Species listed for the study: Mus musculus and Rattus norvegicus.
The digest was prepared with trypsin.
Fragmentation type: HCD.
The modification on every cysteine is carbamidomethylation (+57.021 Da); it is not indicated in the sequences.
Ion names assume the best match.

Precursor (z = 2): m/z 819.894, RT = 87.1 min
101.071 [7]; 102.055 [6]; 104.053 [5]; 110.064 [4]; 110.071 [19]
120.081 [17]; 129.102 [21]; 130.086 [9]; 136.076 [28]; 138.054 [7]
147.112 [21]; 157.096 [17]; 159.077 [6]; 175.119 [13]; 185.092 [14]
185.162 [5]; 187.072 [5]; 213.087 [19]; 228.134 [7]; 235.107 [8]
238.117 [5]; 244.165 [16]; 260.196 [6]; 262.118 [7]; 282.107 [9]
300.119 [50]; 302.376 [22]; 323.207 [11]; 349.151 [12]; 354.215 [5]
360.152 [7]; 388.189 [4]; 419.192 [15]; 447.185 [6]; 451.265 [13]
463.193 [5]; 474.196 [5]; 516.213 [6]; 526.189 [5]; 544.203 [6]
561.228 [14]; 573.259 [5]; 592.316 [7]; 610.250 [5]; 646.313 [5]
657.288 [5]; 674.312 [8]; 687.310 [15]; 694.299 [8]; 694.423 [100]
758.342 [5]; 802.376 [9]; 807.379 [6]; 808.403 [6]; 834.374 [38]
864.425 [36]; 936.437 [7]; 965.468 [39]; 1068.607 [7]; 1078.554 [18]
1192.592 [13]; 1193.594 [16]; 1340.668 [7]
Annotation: {"immonium Q": 101.071, "immonium M": 104.053, "immonium F": 120.081, "y1-H2O": 129.102, "y1-NH3": 130.086, "y1": 147.112, "a2": 157.096, "b2": 185.092, "y2": 260.196, "b3-H2O": 282.107, "b3": 300.119, "PDF internal": 360.152, "a4": 419.192, "b4": 447.185, "PDFN internal": 474.196, "b5-NH3": 544.203, "b5": 561.228, "y5": 592.316, "a6": 646.313, "b6-NH3": 657.288, "b6": 674.312, "y8": 864.425, "y9": 965.468, "y10": 1078.554, "y11": 1192.592, "y11 isotope": 1193.594}
Best match: SPDFNLTGSQSNMLK, probability 99%
Modified residues: none
Theoretical neutral mass: 1637.7719 Da
Order taken from the database: S1-P2, G8-Q10, S11-M13